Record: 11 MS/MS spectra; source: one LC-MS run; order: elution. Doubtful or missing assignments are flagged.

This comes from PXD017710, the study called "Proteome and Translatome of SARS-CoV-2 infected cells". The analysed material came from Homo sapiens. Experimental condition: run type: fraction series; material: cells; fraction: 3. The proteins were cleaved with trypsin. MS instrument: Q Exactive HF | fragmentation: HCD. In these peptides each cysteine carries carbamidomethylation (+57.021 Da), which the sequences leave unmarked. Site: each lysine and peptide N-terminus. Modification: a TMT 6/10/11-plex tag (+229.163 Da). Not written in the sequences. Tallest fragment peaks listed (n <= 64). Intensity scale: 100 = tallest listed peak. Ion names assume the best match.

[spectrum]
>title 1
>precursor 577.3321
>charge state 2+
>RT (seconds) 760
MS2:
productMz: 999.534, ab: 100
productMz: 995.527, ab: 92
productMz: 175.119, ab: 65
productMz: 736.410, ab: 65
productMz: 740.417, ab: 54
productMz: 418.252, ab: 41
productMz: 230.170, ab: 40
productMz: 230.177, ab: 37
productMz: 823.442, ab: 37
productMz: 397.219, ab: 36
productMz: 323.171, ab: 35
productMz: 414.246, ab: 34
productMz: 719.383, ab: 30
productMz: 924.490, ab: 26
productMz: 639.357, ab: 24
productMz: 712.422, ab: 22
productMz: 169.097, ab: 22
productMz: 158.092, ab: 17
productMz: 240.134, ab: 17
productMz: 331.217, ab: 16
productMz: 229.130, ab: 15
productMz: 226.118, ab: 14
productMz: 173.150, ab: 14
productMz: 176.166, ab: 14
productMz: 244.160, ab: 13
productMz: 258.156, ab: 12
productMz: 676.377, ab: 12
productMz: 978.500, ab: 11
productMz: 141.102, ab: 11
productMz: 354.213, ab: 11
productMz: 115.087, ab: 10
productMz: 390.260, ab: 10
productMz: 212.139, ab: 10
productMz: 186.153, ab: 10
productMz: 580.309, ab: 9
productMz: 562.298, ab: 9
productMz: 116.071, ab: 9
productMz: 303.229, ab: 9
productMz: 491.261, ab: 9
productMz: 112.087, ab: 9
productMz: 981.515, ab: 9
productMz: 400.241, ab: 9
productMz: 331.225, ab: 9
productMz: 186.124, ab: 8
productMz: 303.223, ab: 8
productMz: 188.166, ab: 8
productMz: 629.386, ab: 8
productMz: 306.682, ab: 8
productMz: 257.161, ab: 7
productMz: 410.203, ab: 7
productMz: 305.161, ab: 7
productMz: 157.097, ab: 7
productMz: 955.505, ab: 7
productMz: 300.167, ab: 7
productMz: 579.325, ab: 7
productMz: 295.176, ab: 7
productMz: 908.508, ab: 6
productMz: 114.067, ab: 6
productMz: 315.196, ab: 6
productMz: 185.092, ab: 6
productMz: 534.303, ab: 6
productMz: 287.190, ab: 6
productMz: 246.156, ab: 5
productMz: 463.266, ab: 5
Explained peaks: none
Hits: no confident match
Neutral mass: 1152.650 Da

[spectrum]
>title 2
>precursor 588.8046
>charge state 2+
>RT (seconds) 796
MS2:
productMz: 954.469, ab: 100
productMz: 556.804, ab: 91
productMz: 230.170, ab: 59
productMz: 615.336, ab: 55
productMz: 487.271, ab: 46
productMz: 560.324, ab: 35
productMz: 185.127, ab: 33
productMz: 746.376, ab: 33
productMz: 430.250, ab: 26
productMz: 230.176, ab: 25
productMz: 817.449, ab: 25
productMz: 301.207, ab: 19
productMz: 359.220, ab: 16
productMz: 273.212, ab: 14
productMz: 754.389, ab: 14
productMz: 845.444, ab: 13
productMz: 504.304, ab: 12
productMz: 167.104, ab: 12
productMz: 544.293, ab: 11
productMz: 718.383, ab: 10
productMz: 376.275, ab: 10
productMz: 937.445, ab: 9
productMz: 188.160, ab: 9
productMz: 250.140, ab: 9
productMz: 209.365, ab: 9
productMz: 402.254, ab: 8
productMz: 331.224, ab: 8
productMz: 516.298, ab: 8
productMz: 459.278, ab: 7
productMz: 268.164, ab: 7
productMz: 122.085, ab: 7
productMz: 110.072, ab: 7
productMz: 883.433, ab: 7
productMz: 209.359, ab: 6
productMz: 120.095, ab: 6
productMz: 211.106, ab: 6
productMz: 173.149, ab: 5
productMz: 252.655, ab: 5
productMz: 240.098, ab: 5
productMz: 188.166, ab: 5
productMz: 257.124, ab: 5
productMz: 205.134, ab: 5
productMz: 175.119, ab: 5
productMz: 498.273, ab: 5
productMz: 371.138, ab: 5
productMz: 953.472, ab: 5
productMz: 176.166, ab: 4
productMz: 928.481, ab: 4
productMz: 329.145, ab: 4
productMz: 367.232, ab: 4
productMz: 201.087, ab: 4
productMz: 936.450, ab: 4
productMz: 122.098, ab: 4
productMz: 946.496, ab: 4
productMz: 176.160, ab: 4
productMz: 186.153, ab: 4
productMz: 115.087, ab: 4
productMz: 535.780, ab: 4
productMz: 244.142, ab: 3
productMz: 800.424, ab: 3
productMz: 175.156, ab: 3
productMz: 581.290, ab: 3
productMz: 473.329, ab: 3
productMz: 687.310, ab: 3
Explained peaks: none
Hits: no peptide assigned
Neutral mass: 1175.595 Da

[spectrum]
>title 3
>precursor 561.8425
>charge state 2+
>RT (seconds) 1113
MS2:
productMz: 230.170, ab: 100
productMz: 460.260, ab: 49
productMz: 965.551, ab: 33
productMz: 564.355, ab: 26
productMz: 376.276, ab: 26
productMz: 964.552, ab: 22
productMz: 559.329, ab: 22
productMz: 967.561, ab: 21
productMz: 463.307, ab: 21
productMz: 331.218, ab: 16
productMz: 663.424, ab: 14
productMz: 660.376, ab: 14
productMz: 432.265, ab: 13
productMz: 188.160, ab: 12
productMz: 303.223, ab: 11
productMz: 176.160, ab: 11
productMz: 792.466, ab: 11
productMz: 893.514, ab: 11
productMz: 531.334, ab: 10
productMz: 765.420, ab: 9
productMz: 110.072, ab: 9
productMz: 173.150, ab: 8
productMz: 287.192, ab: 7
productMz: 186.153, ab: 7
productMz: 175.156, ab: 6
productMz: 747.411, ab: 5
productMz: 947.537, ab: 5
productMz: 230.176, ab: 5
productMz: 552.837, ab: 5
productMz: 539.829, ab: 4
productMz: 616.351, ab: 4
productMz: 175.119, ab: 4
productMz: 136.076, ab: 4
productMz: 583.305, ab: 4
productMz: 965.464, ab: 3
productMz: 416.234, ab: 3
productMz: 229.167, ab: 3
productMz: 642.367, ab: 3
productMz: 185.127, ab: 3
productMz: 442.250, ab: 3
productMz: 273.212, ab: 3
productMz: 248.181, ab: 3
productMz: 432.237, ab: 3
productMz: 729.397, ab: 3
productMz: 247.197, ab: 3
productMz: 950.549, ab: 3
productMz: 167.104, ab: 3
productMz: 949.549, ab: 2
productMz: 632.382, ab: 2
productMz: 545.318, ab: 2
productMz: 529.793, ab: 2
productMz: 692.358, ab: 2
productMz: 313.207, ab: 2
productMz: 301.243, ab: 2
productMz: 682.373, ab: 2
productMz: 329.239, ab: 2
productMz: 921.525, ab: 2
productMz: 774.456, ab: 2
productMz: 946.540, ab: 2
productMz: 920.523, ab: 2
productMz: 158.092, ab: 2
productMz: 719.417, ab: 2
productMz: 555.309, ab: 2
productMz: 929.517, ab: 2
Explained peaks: none
Hits: not identified
Neutral mass: 1121.670 Da

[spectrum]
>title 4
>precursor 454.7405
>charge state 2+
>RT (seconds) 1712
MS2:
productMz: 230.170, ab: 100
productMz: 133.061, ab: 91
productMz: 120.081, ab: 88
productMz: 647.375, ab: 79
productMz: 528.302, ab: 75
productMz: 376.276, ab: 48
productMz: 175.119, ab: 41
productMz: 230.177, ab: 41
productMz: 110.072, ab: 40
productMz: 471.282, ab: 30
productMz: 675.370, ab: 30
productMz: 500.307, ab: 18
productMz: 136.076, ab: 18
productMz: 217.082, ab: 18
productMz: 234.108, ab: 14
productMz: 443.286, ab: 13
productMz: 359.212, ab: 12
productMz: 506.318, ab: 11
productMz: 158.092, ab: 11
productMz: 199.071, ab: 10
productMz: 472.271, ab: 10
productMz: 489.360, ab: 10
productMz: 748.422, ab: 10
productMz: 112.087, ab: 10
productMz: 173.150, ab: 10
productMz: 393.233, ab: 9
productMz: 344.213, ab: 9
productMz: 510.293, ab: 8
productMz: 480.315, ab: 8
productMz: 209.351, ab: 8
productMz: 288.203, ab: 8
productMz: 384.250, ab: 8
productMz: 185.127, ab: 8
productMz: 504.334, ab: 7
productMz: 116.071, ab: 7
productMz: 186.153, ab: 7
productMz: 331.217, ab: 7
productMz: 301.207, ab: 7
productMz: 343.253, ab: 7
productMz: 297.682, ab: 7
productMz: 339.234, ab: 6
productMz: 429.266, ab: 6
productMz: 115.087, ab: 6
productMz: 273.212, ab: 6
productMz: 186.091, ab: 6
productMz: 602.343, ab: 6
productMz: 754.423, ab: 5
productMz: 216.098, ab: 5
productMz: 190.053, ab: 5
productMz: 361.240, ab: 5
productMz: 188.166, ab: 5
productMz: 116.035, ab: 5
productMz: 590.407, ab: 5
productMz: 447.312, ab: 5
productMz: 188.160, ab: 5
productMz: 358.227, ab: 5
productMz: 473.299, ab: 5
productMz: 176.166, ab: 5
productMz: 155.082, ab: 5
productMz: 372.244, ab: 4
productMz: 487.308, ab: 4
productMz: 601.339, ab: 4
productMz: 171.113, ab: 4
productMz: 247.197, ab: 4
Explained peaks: none
Hits: unidentified
Neutral mass: 907.466 Da

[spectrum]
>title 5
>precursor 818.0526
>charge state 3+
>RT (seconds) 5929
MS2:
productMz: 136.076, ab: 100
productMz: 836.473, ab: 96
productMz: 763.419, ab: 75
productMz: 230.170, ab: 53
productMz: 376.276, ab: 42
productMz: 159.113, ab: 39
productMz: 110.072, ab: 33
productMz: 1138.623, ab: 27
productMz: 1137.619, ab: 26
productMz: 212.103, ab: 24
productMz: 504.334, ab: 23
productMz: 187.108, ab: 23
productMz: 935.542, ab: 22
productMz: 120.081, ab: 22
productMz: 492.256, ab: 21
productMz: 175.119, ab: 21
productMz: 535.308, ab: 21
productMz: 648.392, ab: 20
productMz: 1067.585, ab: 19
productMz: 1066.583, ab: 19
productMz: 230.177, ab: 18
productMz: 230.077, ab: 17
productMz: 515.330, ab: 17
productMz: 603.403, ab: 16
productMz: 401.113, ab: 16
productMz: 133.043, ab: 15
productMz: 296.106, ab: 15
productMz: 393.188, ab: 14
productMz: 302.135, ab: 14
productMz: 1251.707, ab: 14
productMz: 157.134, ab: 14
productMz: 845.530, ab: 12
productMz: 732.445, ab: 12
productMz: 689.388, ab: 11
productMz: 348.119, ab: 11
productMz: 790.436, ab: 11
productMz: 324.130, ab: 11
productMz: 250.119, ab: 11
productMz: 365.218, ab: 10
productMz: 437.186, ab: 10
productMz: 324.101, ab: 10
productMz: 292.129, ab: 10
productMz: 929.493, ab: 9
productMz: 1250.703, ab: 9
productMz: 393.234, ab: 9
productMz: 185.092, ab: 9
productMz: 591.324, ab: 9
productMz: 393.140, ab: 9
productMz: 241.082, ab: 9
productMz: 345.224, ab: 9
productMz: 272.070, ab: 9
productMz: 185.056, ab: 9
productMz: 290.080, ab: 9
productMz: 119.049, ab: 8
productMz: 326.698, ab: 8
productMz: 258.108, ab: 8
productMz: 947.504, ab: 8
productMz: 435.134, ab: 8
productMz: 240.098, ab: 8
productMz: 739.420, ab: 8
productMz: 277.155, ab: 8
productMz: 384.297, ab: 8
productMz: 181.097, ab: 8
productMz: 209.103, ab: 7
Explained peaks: none
Hits: unassigned
Neutral mass: 2451.136 Da
Several fragments fit a peptide of similar m/z: YAAIDPSM[+15.9949]VSAEELEVQK [z=3] - y1 376.276, y2 504.334, b3 535.308, y3 603.403, b4 648.392, y4 732.445, b5 763.419, y5 845.530, b7 947.504

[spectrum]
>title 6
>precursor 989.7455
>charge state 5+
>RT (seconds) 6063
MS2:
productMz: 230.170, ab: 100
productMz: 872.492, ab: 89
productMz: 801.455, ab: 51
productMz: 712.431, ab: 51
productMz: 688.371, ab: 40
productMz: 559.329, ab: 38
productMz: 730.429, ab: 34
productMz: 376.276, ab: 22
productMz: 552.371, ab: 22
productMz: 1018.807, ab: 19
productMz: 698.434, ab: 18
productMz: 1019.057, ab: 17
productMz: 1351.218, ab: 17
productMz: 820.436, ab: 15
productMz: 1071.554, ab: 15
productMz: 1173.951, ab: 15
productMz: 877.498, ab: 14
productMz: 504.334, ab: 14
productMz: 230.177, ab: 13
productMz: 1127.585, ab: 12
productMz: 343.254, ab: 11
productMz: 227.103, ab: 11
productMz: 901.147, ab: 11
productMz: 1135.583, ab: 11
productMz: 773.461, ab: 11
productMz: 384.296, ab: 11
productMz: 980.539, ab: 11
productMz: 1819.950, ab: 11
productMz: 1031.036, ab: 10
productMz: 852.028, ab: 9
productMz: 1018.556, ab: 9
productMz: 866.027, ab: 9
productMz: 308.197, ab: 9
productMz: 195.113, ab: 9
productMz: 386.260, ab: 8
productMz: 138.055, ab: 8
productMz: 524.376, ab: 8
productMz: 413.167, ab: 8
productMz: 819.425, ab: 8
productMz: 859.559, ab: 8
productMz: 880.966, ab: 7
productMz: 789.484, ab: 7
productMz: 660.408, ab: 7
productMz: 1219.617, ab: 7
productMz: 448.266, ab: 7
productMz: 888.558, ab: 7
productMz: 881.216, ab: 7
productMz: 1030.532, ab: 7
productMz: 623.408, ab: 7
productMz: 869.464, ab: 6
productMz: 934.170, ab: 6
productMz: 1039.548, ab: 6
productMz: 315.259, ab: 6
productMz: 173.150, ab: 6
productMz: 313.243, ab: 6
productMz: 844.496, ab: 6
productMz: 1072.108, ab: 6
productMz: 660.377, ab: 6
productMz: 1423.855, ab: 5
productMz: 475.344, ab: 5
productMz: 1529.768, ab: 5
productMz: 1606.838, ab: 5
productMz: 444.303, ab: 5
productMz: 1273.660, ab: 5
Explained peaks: none
Hits: none found
Neutral mass: 4943.691 Da

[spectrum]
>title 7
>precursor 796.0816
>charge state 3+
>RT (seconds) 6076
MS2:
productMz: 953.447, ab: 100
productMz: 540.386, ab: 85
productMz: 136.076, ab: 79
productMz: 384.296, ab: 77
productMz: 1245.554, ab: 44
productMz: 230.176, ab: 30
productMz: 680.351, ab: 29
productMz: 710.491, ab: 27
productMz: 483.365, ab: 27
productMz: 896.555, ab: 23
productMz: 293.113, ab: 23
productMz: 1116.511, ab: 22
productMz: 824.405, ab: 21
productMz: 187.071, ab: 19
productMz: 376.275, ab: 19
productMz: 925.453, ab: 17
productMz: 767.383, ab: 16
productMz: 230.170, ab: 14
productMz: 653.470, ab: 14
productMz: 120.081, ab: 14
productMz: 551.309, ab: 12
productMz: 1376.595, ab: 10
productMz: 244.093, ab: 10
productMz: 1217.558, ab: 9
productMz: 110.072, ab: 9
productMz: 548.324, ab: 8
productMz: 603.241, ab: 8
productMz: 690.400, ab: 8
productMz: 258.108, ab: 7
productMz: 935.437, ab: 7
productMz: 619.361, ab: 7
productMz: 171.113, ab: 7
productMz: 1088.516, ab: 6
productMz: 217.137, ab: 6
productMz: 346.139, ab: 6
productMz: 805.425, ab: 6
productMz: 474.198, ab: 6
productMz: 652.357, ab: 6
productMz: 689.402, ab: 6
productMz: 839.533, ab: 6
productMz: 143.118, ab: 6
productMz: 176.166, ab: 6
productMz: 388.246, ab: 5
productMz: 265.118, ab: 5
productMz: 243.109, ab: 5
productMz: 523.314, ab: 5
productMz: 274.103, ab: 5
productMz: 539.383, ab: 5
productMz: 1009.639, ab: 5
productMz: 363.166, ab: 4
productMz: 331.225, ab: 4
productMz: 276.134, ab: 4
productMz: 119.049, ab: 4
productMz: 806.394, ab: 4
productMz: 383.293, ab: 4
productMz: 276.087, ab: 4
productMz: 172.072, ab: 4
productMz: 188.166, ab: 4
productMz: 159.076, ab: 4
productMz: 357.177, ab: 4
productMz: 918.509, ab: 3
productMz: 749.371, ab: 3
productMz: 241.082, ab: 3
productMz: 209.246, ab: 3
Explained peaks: none
Hits: no peptide assigned
Neutral mass: 2385.223 Da

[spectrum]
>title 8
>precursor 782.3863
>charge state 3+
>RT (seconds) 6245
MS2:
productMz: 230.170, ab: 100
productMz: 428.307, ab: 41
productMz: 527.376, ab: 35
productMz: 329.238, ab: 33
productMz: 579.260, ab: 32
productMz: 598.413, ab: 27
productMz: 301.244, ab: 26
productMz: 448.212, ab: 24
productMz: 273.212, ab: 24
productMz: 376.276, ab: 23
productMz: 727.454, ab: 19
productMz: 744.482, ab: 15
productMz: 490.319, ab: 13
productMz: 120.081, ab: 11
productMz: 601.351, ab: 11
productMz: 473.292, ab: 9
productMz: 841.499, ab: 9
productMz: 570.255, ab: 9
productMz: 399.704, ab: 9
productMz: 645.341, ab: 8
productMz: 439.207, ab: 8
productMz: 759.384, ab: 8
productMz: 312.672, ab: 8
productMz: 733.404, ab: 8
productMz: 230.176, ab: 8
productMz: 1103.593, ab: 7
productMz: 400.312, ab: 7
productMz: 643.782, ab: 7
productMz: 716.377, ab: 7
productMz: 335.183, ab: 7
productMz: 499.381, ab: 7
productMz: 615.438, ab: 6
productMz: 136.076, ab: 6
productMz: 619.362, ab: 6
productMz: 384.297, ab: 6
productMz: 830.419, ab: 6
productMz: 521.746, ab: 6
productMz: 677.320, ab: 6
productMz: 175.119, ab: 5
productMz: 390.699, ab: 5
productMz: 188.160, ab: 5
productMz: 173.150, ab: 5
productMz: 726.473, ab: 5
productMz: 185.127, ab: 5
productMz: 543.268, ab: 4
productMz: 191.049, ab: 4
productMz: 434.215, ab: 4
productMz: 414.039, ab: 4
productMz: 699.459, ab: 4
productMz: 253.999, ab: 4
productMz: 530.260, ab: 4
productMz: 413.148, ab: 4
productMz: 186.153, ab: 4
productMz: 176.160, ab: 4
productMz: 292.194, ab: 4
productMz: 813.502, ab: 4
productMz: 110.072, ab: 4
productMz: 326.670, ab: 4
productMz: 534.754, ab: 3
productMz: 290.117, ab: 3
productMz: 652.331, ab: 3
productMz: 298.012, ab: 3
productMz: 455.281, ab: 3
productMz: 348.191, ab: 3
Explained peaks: none
Hits: unidentified
Neutral mass: 2344.137 Da

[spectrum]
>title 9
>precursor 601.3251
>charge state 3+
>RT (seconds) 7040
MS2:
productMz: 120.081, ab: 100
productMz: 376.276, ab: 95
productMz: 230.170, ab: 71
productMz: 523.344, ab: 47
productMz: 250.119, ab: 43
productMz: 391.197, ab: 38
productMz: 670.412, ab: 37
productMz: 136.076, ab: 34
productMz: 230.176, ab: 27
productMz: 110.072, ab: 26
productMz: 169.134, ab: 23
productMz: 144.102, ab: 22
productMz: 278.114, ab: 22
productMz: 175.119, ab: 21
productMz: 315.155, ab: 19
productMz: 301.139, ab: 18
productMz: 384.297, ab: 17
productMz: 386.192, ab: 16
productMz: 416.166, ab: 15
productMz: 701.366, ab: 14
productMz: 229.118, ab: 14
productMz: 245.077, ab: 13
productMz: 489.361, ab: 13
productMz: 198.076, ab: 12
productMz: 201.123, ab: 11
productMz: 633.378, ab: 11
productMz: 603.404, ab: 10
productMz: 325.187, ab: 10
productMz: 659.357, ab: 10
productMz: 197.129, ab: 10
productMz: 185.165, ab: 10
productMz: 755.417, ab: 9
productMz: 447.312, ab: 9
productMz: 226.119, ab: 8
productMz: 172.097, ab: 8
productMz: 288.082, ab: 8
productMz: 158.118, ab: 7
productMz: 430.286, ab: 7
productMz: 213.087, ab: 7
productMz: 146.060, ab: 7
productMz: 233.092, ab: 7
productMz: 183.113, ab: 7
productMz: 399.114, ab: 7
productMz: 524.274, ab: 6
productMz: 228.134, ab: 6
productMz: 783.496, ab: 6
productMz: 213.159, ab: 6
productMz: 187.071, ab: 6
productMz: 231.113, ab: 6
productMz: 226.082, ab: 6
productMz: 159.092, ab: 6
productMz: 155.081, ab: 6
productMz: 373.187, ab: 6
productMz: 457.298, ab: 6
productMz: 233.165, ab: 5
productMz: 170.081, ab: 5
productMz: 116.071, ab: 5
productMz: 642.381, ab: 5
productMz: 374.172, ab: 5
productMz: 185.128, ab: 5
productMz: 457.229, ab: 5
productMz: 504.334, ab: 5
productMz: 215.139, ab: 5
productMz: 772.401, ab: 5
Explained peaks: none
Hits: unassigned
Neutral mass: 1800.953 Da

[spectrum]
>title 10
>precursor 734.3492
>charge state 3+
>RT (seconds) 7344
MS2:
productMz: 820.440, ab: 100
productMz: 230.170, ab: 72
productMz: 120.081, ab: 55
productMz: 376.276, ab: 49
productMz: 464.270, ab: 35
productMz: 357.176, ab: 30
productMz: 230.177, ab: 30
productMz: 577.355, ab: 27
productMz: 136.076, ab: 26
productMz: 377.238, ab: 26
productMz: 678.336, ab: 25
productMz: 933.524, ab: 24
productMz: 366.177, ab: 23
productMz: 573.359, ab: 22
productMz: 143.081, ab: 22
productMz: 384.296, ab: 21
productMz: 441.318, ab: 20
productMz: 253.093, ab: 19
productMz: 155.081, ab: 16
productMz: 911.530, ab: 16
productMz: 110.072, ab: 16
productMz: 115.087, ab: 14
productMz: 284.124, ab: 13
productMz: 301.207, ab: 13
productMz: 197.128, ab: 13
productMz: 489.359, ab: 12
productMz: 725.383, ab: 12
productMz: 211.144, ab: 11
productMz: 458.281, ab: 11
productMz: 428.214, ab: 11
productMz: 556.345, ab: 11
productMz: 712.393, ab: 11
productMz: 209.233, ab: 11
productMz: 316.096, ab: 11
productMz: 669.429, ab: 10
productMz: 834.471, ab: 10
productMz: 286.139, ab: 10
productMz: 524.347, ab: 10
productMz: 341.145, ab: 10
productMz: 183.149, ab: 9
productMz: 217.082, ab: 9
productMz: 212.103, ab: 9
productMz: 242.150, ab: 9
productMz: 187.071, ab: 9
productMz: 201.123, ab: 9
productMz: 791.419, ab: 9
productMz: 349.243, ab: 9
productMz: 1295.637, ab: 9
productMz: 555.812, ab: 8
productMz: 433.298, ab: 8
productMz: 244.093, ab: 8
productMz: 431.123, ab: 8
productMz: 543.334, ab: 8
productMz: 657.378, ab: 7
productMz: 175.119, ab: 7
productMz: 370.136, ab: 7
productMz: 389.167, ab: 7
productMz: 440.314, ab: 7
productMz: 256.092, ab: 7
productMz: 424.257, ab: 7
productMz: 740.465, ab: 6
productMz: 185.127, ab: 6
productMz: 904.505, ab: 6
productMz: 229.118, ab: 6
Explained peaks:
389.167: y4
301.207: b1
464.270: b2
577.355: b3
820.440: b5
933.524: b6
217.082: y2-H2O
212.103: internal-GPG
284.124: internal-PGE
286.139: internal-VEG
341.145: internal-GPGE
357.176: internal-LQD
120.081: F immonium
136.076: Y immonium
230.170: intact tag
Hits:
#1 AYLQDLVEGM[+15.9949]DFQGPGES: moderate
Neutral mass: 2200.026 Da

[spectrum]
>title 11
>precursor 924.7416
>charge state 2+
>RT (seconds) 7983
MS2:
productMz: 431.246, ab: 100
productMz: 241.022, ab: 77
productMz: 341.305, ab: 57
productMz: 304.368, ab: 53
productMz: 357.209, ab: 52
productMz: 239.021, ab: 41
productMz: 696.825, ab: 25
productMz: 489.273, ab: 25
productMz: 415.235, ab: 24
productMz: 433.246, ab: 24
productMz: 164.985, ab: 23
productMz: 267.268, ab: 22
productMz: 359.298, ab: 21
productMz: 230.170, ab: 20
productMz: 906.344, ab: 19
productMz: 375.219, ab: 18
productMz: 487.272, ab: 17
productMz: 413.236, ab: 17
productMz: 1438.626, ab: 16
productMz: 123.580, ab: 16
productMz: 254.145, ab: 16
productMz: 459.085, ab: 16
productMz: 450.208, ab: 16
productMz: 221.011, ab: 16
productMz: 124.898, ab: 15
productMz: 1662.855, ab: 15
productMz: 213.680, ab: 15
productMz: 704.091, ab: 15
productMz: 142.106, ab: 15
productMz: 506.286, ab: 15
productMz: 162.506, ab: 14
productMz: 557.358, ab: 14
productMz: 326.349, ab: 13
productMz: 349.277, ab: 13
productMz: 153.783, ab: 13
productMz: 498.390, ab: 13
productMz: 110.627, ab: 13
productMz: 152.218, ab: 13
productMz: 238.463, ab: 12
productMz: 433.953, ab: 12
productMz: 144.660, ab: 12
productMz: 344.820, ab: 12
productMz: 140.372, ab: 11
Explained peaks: none
Hits: unassigned
Neutral mass: 1847.469 Da